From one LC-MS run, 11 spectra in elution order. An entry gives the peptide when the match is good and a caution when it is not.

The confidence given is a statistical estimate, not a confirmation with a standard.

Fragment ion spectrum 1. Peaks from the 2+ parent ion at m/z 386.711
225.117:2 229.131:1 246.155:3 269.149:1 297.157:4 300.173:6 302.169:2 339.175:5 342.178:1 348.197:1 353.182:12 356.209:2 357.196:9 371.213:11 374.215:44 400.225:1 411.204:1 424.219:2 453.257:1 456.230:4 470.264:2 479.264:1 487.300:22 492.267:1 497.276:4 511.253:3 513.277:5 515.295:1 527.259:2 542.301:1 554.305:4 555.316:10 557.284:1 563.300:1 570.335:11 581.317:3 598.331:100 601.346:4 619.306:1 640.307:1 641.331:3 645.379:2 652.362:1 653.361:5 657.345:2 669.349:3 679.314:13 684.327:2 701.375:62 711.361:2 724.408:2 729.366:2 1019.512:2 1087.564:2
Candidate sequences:
#1 AMT[-18.0106]IQAR | 0.90
Annotated peaks:
* 246.155 = y2
* 374.215 = y3
* 487.300 = y4
* 570.335 = y5
* 701.375 = y6
* 527.259 = b5
* 229.131 = y2-NH3
* 470.264 = y4-NH3
* 456.230 = internal-MT[-18.0106]IQ

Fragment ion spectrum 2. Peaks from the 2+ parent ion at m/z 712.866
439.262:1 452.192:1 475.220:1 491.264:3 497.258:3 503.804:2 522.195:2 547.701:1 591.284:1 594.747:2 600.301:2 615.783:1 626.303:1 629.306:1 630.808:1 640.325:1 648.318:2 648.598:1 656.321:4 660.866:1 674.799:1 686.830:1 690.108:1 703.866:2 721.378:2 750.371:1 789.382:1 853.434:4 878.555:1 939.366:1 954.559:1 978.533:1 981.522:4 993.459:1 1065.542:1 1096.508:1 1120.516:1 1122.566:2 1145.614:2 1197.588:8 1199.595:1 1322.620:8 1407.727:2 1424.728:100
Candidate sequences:
#1 INTDKNIEGHQR | 0.99
Annotated peaks:
* 497.258 = y4
* 626.303 = y5
* 853.434 = y7
* 981.522 = y8
* 491.264 = y8++
* 1197.588 = y10
* 656.321 = y11++
* 1122.566 = b10
* 721.378 = y6-H2O
* 703.866 = p-H2O++
* 1424.728 = p

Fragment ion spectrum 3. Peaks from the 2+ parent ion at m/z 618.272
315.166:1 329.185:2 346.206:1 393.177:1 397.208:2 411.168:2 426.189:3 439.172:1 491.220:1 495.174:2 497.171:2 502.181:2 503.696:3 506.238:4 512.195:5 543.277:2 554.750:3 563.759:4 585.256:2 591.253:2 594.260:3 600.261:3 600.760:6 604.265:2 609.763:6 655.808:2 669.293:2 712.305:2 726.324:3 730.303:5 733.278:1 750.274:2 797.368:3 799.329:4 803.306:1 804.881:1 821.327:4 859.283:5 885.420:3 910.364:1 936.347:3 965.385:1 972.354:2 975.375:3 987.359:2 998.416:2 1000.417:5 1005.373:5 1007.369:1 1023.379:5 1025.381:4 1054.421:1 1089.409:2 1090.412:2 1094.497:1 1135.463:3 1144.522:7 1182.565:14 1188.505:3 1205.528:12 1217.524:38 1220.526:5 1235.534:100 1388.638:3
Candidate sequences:
#1 VLSDAGYC[+57.0215]QAK with an aluminium ion in place of three protons (+23.958 Da) (unlocalised) | 0.40
Annotated peaks:
* 346.206 = y3
* 506.238 = y4
* 669.293 = y5
* 726.324 = y6
* 797.368 = y7
* 936.347 = y8
* 1023.379 = y9
* 512.195 = y9++
* 439.172 = b4
* 730.303 = b7
* 1089.409 = b10
* 329.185 = y3-NH3
* 1005.373 = y9-H2O
* 609.763 = p-NH3++
* 1235.534 = p
* 1090.412 = b10 13C

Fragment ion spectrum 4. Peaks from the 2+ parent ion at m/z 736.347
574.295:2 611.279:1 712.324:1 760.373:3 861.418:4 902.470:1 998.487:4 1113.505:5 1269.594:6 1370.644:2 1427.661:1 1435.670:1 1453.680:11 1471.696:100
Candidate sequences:
#1 TTGVDHTWNGVER | 0.99
Annotated peaks:
* 574.295 = y5
* 760.373 = y6
* 861.418 = y7
* 998.487 = y8
* 1113.505 = y9
* 1269.594 = y11
* 1370.644 = y12
* 611.279 = b6
* 712.324 = b7
* 1471.696 = p

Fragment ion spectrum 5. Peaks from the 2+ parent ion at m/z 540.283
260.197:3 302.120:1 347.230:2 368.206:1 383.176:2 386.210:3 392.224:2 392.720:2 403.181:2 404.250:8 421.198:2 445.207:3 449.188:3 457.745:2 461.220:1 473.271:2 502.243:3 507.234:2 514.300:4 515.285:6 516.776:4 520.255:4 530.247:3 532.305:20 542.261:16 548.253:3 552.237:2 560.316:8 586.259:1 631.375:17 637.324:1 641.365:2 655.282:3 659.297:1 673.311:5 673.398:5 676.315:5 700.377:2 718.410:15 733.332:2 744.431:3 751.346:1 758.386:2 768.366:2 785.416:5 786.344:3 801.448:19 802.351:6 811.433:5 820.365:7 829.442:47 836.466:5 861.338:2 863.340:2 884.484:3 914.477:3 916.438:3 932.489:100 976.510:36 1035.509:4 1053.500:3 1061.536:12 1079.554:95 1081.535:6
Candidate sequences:
#1 FMT[-18.0106]SVQGSIK | 0.90
Annotated peaks:
* 260.197 = y2
* 347.230 = y3
* 404.250 = y4
* 532.305 = y5
* 631.375 = y6
* 718.410 = y7
* 801.448 = y8
* 932.489 = y9
* 449.188 = b4
* 548.253 = b5
* 676.315 = b6
* 733.332 = b7
* 820.365 = b8
* 514.300 = y5-H2O
* 515.285 = y5-NH3
* 392.224 = y8-H2O++
* 914.477 = y9-H2O
* 457.745 = y9-H2O++
* 530.247 = b5-H2O
* 802.351 = b8-H2O
* 520.255 = a5
* 1079.554 = p

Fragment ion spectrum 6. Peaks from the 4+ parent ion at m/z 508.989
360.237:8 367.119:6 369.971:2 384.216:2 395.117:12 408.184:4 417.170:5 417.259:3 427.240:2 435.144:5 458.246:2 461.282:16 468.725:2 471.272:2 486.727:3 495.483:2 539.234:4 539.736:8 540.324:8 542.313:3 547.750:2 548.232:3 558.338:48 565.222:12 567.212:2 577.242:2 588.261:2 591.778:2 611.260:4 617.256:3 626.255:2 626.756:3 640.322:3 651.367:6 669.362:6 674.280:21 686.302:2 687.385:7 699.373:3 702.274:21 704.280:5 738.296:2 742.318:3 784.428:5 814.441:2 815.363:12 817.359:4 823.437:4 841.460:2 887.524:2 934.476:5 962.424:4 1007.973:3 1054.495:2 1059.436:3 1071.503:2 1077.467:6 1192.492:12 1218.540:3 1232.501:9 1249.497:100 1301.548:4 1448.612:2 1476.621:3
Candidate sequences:
#1 C[+39.9949]GGHLGHIFDDGPEPTGKR | 0.70
Annotated peaks:
* 360.237 = y3
* 461.282 = y4
* 558.338 = y5
* 687.385 = y6
* 784.428 = y7
* 841.460 = y8
* 1071.503 = y10
* 395.117 = b4
* 565.222 = b6
* 702.274 = b7
* 815.363 = b8
* 408.184 = b8++
* 962.424 = b9
* 1077.467 = b10
* 539.234 = b10++
* 1192.492 = b11
* 1249.497 = b12
* 417.170 = b12+++
* 738.296 = b14++
* 540.324 = y5-H2O
* 669.362 = y6-H2O
* 823.437 = y8-H2O
* 1054.495 = y10-NH3
* 1059.436 = b10-H2O
* 367.119 = a4
* 674.280 = a7

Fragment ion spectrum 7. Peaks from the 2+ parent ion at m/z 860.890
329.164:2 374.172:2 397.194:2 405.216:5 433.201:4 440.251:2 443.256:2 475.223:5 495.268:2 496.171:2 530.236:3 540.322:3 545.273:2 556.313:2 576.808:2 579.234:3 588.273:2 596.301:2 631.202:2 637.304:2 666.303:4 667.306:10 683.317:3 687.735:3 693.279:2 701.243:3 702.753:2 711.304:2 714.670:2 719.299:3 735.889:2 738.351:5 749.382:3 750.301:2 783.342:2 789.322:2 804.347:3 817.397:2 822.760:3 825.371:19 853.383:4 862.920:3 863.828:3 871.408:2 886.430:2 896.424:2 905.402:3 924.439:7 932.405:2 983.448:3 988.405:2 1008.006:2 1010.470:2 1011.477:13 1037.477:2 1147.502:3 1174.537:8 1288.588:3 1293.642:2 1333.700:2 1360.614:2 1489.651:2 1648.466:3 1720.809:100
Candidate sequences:
#1 IGDFNYSVSAN[+0.9840]GAYNK | 0.70
#2 IGDFNYSVSANGAYN[+0.9840]K | 0.20
Too few site-determining ions to place the modification firmly.
Annotated peaks (best match):
* 667.306 = y6
* 738.351 = y7
* 825.371 = y8
* 924.439 = y9
* 1011.477 = y10
* 1174.537 = y11
* 1288.588 = y12
* 804.347 = y15++
* 433.201 = b4
* 896.424 = b8
* 983.448 = b9
* 693.279 = b6-NH3
* 1037.477 = b10-NH3
* 405.216 = a4

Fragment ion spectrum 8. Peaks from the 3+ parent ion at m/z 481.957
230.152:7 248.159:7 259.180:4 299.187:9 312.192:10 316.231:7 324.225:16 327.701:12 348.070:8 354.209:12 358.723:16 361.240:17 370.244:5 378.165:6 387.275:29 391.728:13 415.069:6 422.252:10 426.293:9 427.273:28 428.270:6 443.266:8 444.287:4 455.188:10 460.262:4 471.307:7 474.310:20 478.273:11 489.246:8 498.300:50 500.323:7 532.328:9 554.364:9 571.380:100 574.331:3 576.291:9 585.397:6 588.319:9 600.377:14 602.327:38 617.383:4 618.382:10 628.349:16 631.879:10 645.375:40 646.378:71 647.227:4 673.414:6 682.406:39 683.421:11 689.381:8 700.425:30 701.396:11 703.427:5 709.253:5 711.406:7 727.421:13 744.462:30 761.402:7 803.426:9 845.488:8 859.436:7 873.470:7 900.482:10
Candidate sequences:
#1 ALK[+57.0215]QFVEPLITK | 0.40
#2 [+57.0215]-ALKQFVEPLITK | 0.35
Too few site-determining ions to place the modification firmly.
Annotated peaks (best match):
* 248.159 = y2
* 361.240 = y3
* 571.380 = y5
* 700.425 = y6
* 370.244 = b3
* 498.300 = b4
* 645.375 = b5
* 873.470 = b7
* 230.152 = y2-H2O
* 554.364 = y5-NH3
* 682.406 = y6-H2O
* 628.349 = b5-NH3
* 727.421 = b6-NH3
* 845.488 = a7
* 324.225 = internal-PLI
* 574.331 = internal-LK[+57.0215]QF

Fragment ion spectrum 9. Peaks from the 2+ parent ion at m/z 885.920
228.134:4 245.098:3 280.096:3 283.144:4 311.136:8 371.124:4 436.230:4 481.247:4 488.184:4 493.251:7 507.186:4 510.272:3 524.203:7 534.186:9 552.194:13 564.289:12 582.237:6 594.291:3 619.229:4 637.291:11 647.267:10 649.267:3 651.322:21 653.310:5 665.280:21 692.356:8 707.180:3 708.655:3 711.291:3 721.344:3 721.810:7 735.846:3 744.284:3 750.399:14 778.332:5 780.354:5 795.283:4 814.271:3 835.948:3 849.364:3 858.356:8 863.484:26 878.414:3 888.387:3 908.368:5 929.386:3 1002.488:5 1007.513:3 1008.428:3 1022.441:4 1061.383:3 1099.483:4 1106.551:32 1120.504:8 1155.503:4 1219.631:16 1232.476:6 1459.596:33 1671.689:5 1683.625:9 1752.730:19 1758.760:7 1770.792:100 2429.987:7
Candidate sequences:
#1 SEGDYINQ[+0.9840]LVSAGNFR | 0.60
#2 SEGDYIN[+0.9840]QLVSAGNFR | 0.35
Too few site-determining ions to place the modification firmly.
Annotated peaks (best match):
* 436.230 = y3
* 493.251 = y4
* 564.289 = y5
* 651.322 = y6
* 750.399 = y7
* 863.484 = y8
* 1106.551 = y10
* 1219.631 = y11
* 552.194 = b5
* 665.280 = b6
* 908.368 = b8
* 1120.504 = b10
* 371.124 = b4-H2O
* 534.186 = b5-H2O
* 647.267 = b6-H2O
* 524.203 = a5

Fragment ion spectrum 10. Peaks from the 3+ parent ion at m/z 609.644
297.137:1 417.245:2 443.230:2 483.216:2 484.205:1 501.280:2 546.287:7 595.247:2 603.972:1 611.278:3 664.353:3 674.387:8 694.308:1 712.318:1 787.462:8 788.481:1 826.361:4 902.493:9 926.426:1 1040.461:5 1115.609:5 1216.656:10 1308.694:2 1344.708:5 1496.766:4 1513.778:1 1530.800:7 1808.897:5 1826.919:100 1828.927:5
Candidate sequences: unknown

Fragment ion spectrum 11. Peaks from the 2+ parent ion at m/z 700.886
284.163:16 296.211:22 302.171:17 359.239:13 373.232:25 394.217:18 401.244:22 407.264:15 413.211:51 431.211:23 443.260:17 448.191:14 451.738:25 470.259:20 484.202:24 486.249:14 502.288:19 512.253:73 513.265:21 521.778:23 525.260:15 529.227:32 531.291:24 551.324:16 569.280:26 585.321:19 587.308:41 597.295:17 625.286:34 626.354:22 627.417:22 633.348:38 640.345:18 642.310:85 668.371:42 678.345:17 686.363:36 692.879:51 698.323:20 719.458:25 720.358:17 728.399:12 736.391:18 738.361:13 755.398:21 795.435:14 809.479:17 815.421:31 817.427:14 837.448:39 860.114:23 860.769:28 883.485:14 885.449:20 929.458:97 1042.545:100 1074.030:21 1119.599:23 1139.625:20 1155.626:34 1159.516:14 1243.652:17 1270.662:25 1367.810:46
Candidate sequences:
#1 TSLVEGVENILNL | 0.99
Annotated peaks:
* 302.171 = b3
* 401.244 = b4
* 587.308 = b6
* 686.363 = b7
* 815.421 = b8
* 929.458 = b9
* 1042.545 = b10
* 1155.626 = b11
* 284.163 = b3-H2O
* 668.371 = b7-H2O
* 470.259 = internal-ENIL

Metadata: Sample source (organism): Flavobacterium johnsoniae. Protease: trypsin. Data acquired on timsTOF Pro.